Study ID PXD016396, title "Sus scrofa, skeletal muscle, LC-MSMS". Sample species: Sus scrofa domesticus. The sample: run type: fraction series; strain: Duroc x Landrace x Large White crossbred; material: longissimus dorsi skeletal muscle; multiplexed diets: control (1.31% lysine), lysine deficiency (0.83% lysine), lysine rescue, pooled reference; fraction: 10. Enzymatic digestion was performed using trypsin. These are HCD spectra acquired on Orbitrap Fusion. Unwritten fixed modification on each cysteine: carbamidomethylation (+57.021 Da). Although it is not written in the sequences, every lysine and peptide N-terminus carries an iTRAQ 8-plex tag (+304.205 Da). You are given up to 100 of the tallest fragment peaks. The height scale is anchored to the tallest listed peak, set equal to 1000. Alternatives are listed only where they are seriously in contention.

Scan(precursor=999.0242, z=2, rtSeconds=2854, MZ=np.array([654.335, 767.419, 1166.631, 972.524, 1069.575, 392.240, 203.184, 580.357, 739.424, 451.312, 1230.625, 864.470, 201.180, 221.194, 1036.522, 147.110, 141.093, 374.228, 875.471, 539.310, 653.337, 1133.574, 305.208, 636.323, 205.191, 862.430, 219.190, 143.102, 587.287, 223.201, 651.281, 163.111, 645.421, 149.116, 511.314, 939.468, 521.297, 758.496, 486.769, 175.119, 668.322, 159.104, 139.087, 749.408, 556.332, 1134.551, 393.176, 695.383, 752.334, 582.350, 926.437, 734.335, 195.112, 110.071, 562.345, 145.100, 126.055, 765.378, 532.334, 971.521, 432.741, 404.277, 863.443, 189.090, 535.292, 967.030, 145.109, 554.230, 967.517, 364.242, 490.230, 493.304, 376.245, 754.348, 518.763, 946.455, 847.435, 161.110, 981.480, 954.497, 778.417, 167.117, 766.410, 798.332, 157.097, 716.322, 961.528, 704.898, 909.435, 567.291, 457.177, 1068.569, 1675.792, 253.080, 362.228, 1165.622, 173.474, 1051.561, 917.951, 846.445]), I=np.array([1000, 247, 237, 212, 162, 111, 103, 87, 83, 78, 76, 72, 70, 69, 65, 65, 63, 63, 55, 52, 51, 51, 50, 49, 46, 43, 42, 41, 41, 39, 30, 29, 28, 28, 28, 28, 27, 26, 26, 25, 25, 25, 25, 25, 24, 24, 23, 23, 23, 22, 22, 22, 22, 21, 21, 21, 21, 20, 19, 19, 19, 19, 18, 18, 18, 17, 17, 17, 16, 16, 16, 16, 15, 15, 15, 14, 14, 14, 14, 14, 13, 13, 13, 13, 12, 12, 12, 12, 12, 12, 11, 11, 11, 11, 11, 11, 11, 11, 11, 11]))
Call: SFDIPPPPM[Oxidation]DEK
Posterior probability: 99%
Modifications: oxidation on M9
Precursor mass error: -4.9 ppm
Cleavages seen: 10 of 11
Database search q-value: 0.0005
Ions assigned:
| m/z | ion |
|---|---|
| 654.335 | b3 |
| 767.419 | b4 |
| 1166.631 | y8-CH4SO |
| 972.524 | y6-CH4SO |
| 1069.575 | y7-CH4SO |
| 392.240 | b1 |
| 580.357 | y2 |
| 739.424 | a4 |
| 451.312 | y1 |
| 1230.625 | y8 |
| 864.470 | b5 |
| 1036.522 | y6 |
| 875.471 | y5-CH4SO |
| 539.310 | b2 |
| 1133.574 | y7 |
| 636.323 | b3-H2O |
| 651.281 | int. PPPPM[Oxidation]D |
| 511.314 | a2 |
| 939.468 | y5 |
| 521.297 | b2-H2O |
| 486.769 | y6-CH4SO²⁺ |
| 749.408 | b4-H2O |
| 695.383 | y3 |
| 195.112 | int. PP |
| 562.345 | y2-H2O |
| 535.292 | y7-CH4SO²⁺ |
| 967.030 | precursor-CH4SO²⁺ |
| 518.763 | y6²⁺ |
| 778.417 | y4-CH4SO |
| 167.117 | int. PP-CO |
| 961.528 | b6 |
| 567.291 | y7²⁺ |